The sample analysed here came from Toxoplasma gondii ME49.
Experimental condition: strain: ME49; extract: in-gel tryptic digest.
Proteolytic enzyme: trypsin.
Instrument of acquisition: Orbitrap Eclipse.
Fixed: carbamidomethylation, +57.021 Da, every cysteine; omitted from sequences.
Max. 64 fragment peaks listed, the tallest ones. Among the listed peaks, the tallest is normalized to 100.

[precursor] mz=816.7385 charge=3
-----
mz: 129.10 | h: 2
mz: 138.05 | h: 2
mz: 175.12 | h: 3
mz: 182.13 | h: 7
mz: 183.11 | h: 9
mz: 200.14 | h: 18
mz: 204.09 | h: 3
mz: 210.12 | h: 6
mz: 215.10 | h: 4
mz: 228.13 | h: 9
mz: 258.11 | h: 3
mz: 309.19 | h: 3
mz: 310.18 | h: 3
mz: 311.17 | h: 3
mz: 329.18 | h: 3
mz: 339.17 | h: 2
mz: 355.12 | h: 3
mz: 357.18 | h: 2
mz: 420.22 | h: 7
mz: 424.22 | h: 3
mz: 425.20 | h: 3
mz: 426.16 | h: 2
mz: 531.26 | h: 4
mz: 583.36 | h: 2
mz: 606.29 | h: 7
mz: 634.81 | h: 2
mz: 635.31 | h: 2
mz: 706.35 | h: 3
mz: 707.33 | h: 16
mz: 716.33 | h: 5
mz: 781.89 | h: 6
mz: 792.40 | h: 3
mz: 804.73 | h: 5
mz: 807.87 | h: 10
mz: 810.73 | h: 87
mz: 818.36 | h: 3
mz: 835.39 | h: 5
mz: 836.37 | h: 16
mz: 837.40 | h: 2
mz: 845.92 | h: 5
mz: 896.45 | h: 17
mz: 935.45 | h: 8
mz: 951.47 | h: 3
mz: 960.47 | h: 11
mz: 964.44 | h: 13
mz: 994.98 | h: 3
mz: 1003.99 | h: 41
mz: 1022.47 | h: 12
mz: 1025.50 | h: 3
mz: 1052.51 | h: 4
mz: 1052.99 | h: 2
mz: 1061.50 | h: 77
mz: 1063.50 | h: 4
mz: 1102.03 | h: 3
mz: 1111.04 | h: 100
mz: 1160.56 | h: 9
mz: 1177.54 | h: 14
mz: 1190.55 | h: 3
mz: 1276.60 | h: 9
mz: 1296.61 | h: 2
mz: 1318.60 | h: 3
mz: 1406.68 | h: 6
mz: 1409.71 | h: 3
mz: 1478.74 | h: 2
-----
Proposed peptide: QVVDSQTQRPSSLSVETGEGTSR
How sure: high
PTMs: none
Formula: C98H166N32O41
Monoisotopic mass: 2447.1888 Da
Bond coverage: 15 of 22
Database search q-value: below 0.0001
Source protein: Uncharacterized protein (TGME49_321540, S8GK53)
Residues: 277-299
Precursor neutral mass: 2447.194 Da
Order not shown by the fragments: Q1-V2, P10-L13, G18-E19, G20-S22
Fragment annotation: 175.12 (y1), 200.14 (a2), 210.12 (b2-H2O), 215.10 (internal-VD), 228.13 (b2), 309.19 (b3-H2O), 310.18 (b3-NH3), 420.22 (y4), 424.22 (b4-H2O), 425.20 (b4-NH3), 531.26 (y5-H2O), 606.29 (y6), 707.33 (y7), 781.89 (y15++), 810.73 (precursor-H2O+++), 818.36 (y8-H2O), 836.37 (y8), 845.92 (y16++), 896.45 (y17++), 935.45 (y9), 951.47 (y18-H2O++), 960.47 (y18++), 994.98 (y19-H2O++), 1003.99 (y19++), 1022.47 (y10), 1025.50 (b9-NH3), 1052.51 (y20-H2O++), 1052.99 (y20-NH3++), 1061.50 (y20++), 1102.03 (y21-H2O++), 1111.04 (y21++), 1296.61 (b12-NH3), 1406.68 (y14), 1409.71 (b13-NH3)
Probably co-isolated: EAGVVNVEEASSSGAAR, charge 2, m/z 816.90; its peaks: 258.11 (b3), 357.18 (b4), 635.31 (y7), 706.35 (y8), 835.39 (y9), 964.44 (y10), 1063.50 (y11), 1177.54 (y12), 1276.60 (y13)